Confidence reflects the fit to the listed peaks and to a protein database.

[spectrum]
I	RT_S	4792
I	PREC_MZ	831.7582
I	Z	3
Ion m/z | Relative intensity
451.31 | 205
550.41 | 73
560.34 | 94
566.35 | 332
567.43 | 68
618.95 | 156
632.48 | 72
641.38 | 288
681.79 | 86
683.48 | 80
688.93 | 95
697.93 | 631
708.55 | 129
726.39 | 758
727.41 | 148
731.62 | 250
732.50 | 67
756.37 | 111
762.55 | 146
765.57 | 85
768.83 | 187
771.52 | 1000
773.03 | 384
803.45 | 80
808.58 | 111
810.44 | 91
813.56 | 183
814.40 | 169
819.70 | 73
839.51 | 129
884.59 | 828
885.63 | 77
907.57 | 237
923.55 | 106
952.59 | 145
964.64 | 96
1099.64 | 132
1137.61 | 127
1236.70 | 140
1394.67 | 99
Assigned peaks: 451.31 = y1; 550.41 = y6++; 566.35 = y2; 567.43 = y2 iso1; 641.38 = b10++; 688.93 = b11-H2O++; 697.93 = b11++; 726.39 = y3; 727.41 = y3 iso1; 762.55 = b12-H2O++; 771.52 = b12++; 810.44 = b5; 839.51 = y4; 884.59 = b14++; 923.55 = b6; 952.59 = y5; 964.64 = b15++; 1099.64 = y6; 1394.67 = b11
Putative peptide: [TMTpro]-NSGSC[Carbamidomethyl]LGGDEIFLLC[Carbamidomethyl]DK[TMTpro]
Conf.: confident, 99%
Mass error: -0.3 ppm
Share of listed intensity explained: 65%
Source protein: Transcription factor p65 (RELA, Q04206)
Position in protein: 202-218
Observed mass: 2492.253 Da
Residues whose order the peaks leave open: N1-C5, G7-E10

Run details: Species sampled: Homo sapiens. The sample: material: retina (macular punch inferior to fovea); mixed in multiplex: post-mortem interval 12 h and 18 h, 7 donors; fraction: high pH fraction 26% acetonitrile. The enzyme used for digestion was trypsin. The mass spectrometer used was Orbitrap Eclipse, with CID as the fragmentation method. MS2 resolution: low (0.5 m/z tolerance).